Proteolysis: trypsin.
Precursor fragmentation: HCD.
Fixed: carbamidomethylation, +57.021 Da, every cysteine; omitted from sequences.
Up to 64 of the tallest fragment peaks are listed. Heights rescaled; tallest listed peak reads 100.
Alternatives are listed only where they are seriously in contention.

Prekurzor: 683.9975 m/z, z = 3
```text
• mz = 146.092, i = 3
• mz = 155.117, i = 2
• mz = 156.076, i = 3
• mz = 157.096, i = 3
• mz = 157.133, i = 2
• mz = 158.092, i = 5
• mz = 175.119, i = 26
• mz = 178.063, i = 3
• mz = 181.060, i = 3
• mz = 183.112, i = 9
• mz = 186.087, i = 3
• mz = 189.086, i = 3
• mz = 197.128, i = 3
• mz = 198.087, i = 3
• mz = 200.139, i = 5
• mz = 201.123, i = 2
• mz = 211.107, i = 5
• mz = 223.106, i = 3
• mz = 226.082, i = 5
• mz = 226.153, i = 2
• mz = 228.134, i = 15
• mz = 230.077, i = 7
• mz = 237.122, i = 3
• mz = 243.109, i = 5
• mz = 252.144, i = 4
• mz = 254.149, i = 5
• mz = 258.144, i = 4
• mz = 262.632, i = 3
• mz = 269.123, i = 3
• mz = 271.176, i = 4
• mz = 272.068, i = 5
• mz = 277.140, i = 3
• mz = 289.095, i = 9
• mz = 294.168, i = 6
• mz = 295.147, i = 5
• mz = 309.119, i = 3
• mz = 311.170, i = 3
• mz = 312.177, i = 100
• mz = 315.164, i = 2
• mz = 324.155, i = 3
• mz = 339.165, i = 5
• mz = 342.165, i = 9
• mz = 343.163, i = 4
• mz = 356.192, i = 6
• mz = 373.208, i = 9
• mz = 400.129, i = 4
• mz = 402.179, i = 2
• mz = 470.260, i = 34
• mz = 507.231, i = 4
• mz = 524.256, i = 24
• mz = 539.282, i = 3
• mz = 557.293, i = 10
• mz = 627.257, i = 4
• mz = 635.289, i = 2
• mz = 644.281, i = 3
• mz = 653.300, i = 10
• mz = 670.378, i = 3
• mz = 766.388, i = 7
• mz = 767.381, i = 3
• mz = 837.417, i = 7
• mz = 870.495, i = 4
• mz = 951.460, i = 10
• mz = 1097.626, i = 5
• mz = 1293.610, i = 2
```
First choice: LNQCQLDNINALEPDHR (secure)
Chemical formula: C84H136N28O30S; Monoisotopic mass: 2048.9698 Da; Precursor mass error: +0.4 ppm; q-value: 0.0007; Residues the ladder does not order: L1-N2, C4-Q5, D7-I9, P14-D15
Interpreted peaks: 312.177: y2+, 175.119: y1+, 524.256: y4+, 228.134: b2+, 653.300: y5+, 951.460: y8+, 289.095: QC internal, 766.388: y6+, 230.077: DN internal, 837.417: y7+, 294.168: y2-H2O+, 356.192: b3+, 211.107: b2-NH3+, 243.109: NQ internal, 158.092: y1-NH3+, 295.147: y2-NH3+, 339.165: b3-NH3+, 200.139: a2+, 343.163: LDN internal, 507.231: y4-NH3+, 627.257: b5-NH3+, 262.632: y4++, 644.281: b5+, 186.087: NA internal, 635.289: y5-H2O+, 1293.610: y11+, 402.179: CQL internal